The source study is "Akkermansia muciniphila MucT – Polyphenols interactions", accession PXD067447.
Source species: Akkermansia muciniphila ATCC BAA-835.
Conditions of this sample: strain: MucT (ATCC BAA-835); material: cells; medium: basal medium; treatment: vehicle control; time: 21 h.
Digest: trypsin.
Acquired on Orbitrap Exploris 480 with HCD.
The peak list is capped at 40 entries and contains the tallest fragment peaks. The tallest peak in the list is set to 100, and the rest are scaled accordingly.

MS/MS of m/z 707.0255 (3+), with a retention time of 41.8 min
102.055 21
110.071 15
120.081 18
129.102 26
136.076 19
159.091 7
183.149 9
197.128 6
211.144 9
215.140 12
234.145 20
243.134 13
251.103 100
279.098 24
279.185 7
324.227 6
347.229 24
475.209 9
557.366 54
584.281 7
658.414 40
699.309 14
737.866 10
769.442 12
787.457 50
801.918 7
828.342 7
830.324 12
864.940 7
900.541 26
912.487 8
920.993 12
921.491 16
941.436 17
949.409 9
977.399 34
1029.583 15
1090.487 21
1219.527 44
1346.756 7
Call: DYLDEHGFLEIETPILSK [99%]
Formula: C97H147N21O32; Calculated monoisotopic mass: 2118.0521 Da; Precursor mass error: +1.2 ppm; Explained intensity: 87%; Backbone bonds with an ion: 11 of 17; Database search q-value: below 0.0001; From protein: Aspartate--tRNA(Asp/Asn) ligase (aspS, B2UKU7); Position in protein: 159-176; Measured neutral mass: 2118.055 Da; Order taken from the database: D1-Y2, L3-H6, P14-I15, S17-K18
Peak assignments:
102.055 imm E
110.071 imm H
120.081 imm F
129.102 y1-H2O
136.076 imm Y
183.149 internal-PI-CO
211.144 internal-PI
215.140 internal-LE-CO
234.145 y2
243.134 internal-LE
251.103 a2
279.098 b2
279.185 y5^2
324.227 internal-PIL
347.229 y3
557.366 y5
658.414 y6
769.442 y7-H2O
787.457 y7
830.324 b7
900.541 y8
920.993 y16^2
921.491 y16^2+i
949.409 a8
977.399 b8
1029.583 y9
1090.487 b9
1219.527 b10
1346.756 y12